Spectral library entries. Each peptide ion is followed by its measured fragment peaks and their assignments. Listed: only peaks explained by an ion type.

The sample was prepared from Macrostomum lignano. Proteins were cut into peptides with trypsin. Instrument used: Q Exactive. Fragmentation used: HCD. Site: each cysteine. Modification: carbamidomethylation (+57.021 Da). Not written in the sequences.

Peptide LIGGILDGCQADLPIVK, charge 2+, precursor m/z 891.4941
101.071, 10 <imm Q>
129.103, 76 <y(1)-H2O>
130.086, 11 <y(1)-NH3>
133.043, 10 <imm C(cam)>
147.113, 20 <y(1)>
199.181, 75 <a(2)>
227.176, 26 <b(2)>
228.135, 54 <int IGG>
228.170, 7 <y(2)-H2O>
246.182, 32 <y(2)>
284.197, 8 <b(3)>
310.213, 16 <int PIV>
313.223, 33 <a(4)>
315.130, 6 <int QAD>
341.219, 66 <b(4)>
359.265, 5 <y(3)>
426.307, 22 <a(5)>
454.302, 17 <b(5)>
456.318, 100 <y(4)>
569.402, 25 <y(5)>
684.427, 8 <y(6)>
755.465, 11 <y(7)>
1100.582, 16 <y(10)>
1215.603, 16 <y(11)>
1328.681, 10 <y(12)>
Confidence: 99%

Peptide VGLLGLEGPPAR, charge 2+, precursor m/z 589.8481
129.102, 22 <a(2)>
157.097, 14 <b(2)>
158.093, 4 <y(1)-NH3>
175.119, 26 <y(1)>
270.182, 53 <b(3)>
284.197, 14 <int GLL>
300.155, 6 <int GLE>
341.218, 10 <int GLLG>
343.209, 5 <y(3)>
357.176, 4 <int GLEG>
412.291, 9 <a(5)>
423.233, 13 <y(4)-NH3>
440.261, 28 <y(4)>
440.289, 4 <b(5)>
480.256, 9 <y(5)-NH3>
497.283, 87 <y(5)>
608.316, 6 <y(6)-H2O>
626.325, 43 <y(6)>
739.412, 17 <y(7)>
779.405, 4 <y(8)-NH3>
796.432, 100 <y(8)>
909.516, 33 <y(9)>
1079.618, 4 <y(11)>
Confidence: 99%

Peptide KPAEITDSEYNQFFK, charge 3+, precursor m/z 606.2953
101.072, 15 <imm Q>
102.056, 25 <imm E>
120.081, 50 <imm F>
129.103, 53 <y(1)-H2O>
130.087, 22 <y(1)-NH3>
136.076, 100 <imm Y>
147.113, 29 <y(1)>
226.155, 8 <b(2)>
276.170, 4 <y(2)-H2O>
279.181, 6 <b(3)-H2O>
294.181, 24 <y(2)>
297.191, 5 <b(3)>
298.140, 18 <int PAE>
390.175, 8 <int NQF>
406.171, 9 <int YNQ>
411.223, 6 <int PAEI>
426.234, 14 <b(4)>
441.250, 19 <y(3)>
511.322, 5 <a(5)>
539.321, 16 <b(5)>
551.295, 4 <y(4)-H2O>
552.282, 6 <y(4)-NH3>
569.306, 5 <y(4)>
640.360, 5 <b(6)>
666.328, 4 <y(5)-NH3>
683.351, 16 <y(5)>
755.390, 9 <b(7)>
824.417, 5 <b(8)-H2O>
842.423, 5 <b(8)>
846.412, 14 <y(6)>
971.475, 5 <b(9)>
Confidence: 99%